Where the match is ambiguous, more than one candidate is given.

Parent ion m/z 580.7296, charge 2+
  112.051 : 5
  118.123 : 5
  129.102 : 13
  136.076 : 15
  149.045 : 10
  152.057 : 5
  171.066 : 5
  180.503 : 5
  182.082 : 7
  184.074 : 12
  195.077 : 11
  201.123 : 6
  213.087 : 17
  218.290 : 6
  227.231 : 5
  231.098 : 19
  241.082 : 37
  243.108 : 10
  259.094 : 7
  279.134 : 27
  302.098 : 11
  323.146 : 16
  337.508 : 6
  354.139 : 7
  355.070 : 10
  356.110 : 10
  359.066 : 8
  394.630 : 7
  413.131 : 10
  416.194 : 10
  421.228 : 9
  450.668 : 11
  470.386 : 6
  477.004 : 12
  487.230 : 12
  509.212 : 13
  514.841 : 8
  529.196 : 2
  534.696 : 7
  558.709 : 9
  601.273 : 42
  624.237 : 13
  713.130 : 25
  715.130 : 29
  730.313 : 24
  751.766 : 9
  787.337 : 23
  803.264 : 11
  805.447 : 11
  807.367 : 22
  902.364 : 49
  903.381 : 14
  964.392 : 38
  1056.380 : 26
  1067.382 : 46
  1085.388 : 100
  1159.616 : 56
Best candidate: EEDGENAHPY [0.99]
Modified residues: none | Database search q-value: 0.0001 | Source protein: SAM domain-containing protein SAMSN-1 (SAMSN1, Q9NSI8) | Precursor neutral mass: 1159.445 Da | Order not fixed by the main ion series: none
Fragment matches: 136.08 = immonium Y, 182.08 = y1, 231.10 = a2, 241.08 = b2-18, 259.09 = b2, 279.13 = y2, 302.10 = internal-EDG, 323.15 = internal-NAH, 356.11 = b3-18, 413.13 = b4-18, 416.19 = y3, 487.23 = y4, 601.27 = y5, 730.31 = y6, 787.34 = y7, 902.36 = y8

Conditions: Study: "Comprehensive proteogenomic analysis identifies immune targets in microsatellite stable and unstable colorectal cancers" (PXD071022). Source species: Homo sapiens. The sample: material: primary tumor tissue (sigmoid colon); clinical group: colon adenocarcinoma; extract: HLA class I peptides (W6/32 immunoprecipitation). No protease digestion was performed before the peptides were measured. The mass spectrometer used for acquisition was Orbitrap Ascend.